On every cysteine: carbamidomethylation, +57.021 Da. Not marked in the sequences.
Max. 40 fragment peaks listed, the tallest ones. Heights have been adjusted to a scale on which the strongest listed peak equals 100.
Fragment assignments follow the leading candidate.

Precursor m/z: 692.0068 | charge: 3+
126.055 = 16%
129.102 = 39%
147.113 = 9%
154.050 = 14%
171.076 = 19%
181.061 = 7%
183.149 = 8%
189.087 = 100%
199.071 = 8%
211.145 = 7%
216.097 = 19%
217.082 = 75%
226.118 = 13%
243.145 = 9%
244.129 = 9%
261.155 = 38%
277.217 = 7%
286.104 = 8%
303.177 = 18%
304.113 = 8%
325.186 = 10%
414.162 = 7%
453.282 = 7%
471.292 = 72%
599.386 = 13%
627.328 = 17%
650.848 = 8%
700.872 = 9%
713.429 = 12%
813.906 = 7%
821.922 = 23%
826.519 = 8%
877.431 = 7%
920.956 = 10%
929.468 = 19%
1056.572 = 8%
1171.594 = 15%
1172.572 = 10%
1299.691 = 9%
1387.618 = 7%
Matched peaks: 147.113 (y1 +K); 261.155 (y2 +N); 471.292 (y4 +PI); 599.386 (y5 +K); 713.429 (y6 +N); 826.519 (y7 +L); 1056.572 (y9 +DD); 1171.594 (y10 +N[Deamidated]); 1299.691 (y11 +K); 700.872 (y12 2+ +T); 821.922 (y15 2+ +GNA); 929.468 (y17 2+ +SQ); 217.082 (b2 +SE); 304.113 (b3 +S); 129.102 (y1-H2O); 243.145 (y2-H2O); 244.129 (y2-NH3); 453.282 (y4-H2O); 877.431 (y16-NH3 2+); 920.956 (y17-NH3 2+); 199.071 (b2-H2O); 286.104 (b3-H2O); 414.162 (b4-H2O); 189.087 (a2); 183.149 (int PI-CO); 211.145 (int PI); 216.097 (int SQ); 325.186 (int PIN)
Peptide: SESQGNATKN[Deamidated]DDLNKPINK (very high)
Theoretical neutral mass: 2072.9974 Da | Precursor error: +0.5 ppm | Cleavages seen: 13 of 18 | Measured neutral mass: 2072.999 Da | Residues the ladder does not order: S1-E2, G5-A7, P16-I17

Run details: The sample derives from Homo sapiens. Recorded for this sample: clinical group: histologically normal; time: adult; material: B cells; extract: basic reversed-phase peptide fractionation; method: basic reversed-phase fractionation, LTQ Orbitrap Elite; fraction: 10. Digestion of the proteins employed trypsin. Precursors were fragmented using HCD.